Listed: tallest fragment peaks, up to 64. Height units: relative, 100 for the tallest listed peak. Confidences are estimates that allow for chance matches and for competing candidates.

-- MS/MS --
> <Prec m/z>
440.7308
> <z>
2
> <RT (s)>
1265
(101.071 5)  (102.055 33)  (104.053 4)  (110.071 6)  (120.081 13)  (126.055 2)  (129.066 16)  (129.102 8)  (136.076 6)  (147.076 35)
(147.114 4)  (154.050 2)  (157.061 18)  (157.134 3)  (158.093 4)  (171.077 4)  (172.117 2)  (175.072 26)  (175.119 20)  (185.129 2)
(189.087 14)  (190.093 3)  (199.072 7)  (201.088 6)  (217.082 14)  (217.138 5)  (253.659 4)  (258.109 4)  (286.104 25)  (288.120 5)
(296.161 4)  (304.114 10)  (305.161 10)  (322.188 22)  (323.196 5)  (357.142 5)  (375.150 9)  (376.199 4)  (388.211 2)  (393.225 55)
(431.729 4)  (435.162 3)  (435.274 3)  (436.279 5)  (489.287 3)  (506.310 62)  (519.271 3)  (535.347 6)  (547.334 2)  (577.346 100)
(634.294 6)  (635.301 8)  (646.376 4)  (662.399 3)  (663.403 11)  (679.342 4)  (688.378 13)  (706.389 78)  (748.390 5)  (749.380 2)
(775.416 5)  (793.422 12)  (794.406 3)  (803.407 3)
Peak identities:
y1+	175.119
y2+	322.188
y3+	393.225
y4+	506.310
y4++	253.659
y5+	577.346
y6+	706.389
y7+	793.422
b2+	175.072
b3+	304.114
b4+	375.150
y1-NH3+	158.093
y2-NH3+	305.161
y3-NH3+	376.199
y4-NH3+	489.287
y6-H2O+	688.378
y7-H2O+	775.416
y7-H2O++	388.211
b2-H2O+	157.061
b3-H2O+	286.104
b4-H2O+	357.142
a2+	147.076
prec-H2O++	431.729
int. AL-CO	157.134
int. AL	185.129
int. SE-CO	189.087
int. SE-H2O	199.072
int. EA	201.088
int. SE	217.082
int. SEA	288.120
Imm-E	102.055
Imm-F	120.081
int. SE-CO M+1	190.093
Best match: SSEALAFR [0.99]
Modifications: none; Elemental formula: C38H61N11O13; Monoisotopic mass: 879.4450 Da; Precursor error: +2.3 ppm; Bond coverage: 7 of 7; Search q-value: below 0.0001; Stretches of unproven order: none

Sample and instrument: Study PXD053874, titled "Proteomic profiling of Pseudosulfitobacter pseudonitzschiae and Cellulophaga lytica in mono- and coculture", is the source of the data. Species listed for the study: Cellulophaga lytica and Pseudosulfitobacter pseudonitzschiae. Protease for the digest: trypsin. The instrument was Orbitrap Exploris 480, and the fragmentation method was HCD.